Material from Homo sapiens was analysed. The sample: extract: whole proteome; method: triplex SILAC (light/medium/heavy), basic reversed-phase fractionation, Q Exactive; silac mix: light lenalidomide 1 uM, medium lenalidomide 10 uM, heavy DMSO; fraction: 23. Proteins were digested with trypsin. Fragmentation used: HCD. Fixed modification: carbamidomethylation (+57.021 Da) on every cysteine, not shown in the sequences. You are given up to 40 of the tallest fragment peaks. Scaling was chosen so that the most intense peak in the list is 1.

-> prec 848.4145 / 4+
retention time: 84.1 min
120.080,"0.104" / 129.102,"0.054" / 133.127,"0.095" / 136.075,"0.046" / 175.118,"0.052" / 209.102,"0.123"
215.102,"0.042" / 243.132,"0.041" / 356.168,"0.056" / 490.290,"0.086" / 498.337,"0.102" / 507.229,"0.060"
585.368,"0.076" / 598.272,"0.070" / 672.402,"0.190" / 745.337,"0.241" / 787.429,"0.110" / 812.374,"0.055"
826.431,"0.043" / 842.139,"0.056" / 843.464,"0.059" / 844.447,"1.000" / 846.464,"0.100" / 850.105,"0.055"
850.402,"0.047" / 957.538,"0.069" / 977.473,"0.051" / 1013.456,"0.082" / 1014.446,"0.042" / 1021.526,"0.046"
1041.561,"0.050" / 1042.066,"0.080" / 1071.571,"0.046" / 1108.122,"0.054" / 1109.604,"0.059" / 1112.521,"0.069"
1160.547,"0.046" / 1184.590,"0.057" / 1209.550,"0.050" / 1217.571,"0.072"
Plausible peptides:
1) AHFQNFPNGVTDFIKSECLNNIGDSSPLIR - 0.90
Modified residues: only the fixed ones
Chemical formula: C149H228N42O47S
Calculated monoisotopic mass: 3389.6463 Da
Mass error: -5.1 ppm
Cleavages seen: 14 of 29
Precursor neutral mass: 3389.629 Da
What each peak is:
m/z 175.12: y1
m/z 498.34: y4
m/z 585.37: y5
m/z 672.40: y6
m/z 787.43: y7
m/z 844.45: y8
m/z 957.54: y9
m/z 1071.57: y10
m/z 209.10: b2
m/z 356.17: b3
m/z 598.27: b5
m/z 745.34: b6
m/z 1013.46: b9
m/z 507.23: b9^2
m/z 1112.52: b10
m/z 1160.55: b20^2
m/z 1217.57: b21^2
m/z 826.43: y8-H2O
m/z 850.40: b15-NH3^2
m/z 120.08: F immonium